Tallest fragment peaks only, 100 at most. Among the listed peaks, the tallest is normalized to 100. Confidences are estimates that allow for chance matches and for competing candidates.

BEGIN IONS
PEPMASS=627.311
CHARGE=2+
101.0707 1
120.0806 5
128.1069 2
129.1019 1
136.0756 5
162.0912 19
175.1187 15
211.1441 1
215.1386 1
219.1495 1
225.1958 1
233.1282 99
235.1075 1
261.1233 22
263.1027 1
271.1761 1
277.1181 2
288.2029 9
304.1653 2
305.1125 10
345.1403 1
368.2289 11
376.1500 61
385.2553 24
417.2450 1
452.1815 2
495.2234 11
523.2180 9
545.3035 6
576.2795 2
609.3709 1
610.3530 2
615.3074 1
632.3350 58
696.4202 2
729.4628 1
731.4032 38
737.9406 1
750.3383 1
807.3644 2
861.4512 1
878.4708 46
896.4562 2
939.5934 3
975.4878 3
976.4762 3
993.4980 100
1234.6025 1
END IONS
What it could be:
1. (+26)-AYDFVSQEIR [85%]
Calculated mass: 1252.6088 Da | Bond coverage: 8 of 9 | Protein: Photosystem II D2 protein (psbD, Q3C1I4) | Observed mass: 1252.607 Da | Order not fixed by the main ion series: A1-Y2
Fragment assignments: 175.1187 -> y1+; 288.2029 -> y2+; 417.2450 -> y3+; 545.3035 -> y4+; 632.3350 -> y5+; 731.4032 -> y6+; 878.4708 -> y7+; 993.4980 -> y8+; 261.1233 -> b2+; 376.1500 -> b3+; 523.2180 -> b4+; 271.1761 -> y2-NH3+; 615.3074 -> y5-NH3+; 861.4512 -> y7-NH3+; 975.4878 -> y8-H2O+; 976.4762 -> y8-NH3+; 233.1282 -> a2+; 495.2234 -> a4+; 235.1075 -> int DF-CO; 263.1027 -> int DF; 345.1403 -> int SQE; 101.0707 -> imm Q; 120.0806 -> imm F; 136.0756 -> imm Y

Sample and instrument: This sample is of Nicotiana benthamiana origin. Sample details: material: leaf nuclear fractions and isolated Cajal bodies; extract: fluorescence-activated sorted nuclei and particles, crosslink reversed; method: label-free, Orbitrap Exploris 480, top20 HCD; pooled peak list. The protein sample was treated with trypsin for digestion. Fragments with a clear isotope pattern were recalculated as singly charged ions.